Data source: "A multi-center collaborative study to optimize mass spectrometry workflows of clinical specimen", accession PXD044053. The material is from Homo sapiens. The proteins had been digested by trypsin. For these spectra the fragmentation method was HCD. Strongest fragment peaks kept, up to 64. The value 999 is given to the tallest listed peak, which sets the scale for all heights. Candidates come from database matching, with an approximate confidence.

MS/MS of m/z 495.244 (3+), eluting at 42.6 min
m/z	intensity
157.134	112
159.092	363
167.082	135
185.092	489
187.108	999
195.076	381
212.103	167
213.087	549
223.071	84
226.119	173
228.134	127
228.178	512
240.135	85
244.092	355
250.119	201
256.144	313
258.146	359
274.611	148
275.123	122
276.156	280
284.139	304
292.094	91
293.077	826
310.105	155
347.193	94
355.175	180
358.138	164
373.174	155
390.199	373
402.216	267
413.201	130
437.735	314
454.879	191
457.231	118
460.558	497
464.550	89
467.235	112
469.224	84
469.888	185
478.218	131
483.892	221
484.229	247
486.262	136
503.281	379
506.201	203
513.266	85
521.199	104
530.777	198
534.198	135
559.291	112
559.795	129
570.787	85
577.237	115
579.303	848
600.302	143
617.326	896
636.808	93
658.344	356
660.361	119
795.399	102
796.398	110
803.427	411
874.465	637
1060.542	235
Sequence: NPDPWAK[Carboxymethyl]NLNEK
Chance of being right: 0.75
Close rivals: other [0.25]
Precursor neutral mass: 1482.710 Da
Fragment matches: 159.092: imm W | 185.092: int. PD-CO | 195.076: b2-NH3+ | 212.103: b2+ | 213.087: int. PD | 228.134: int. NL | 244.092: int. NE | 256.144: int. PW-CO | 258.146: y2-H2O+ | 276.156: y2+ | 284.139: int. PW | 310.105: b3-NH3+ | 355.175: int. PWA | 373.174: y3-NH3+ | 390.199: y3+ | 402.216: y6++ | 437.735: y7++ | 457.231: y11+++ | 486.262: y4-NH3+ | 503.281: y4+ | 530.777: y8++ | 570.787: y9-NH3++ | 579.303: y9++ | 600.302: y5-NH3+ | 617.326: y5+ | 636.808: y10++ | 803.427: y6+ | 874.465: y7+ | 1060.542: y8+